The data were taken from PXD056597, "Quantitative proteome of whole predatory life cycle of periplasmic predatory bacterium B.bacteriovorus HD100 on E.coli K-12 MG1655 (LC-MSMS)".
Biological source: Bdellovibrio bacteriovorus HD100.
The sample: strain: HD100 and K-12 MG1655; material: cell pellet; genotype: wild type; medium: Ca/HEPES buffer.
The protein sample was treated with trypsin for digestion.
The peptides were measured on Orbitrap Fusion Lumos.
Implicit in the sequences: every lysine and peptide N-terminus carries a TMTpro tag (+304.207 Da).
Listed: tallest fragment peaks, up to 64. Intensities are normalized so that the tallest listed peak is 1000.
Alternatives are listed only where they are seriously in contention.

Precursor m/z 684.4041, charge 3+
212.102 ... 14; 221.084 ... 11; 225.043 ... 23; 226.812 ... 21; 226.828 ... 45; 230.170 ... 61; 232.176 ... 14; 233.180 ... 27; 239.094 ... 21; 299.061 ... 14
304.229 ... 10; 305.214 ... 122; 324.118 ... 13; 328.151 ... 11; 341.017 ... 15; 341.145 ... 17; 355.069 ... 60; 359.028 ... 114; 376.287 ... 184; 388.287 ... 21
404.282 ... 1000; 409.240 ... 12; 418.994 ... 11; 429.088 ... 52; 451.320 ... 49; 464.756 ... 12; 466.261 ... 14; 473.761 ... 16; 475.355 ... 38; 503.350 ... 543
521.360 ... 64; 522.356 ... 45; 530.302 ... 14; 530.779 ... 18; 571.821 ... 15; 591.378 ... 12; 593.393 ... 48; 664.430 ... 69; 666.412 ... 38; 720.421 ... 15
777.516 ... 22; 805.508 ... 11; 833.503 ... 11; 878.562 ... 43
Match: unassigned
Measured neutral mass: 2050.190 Da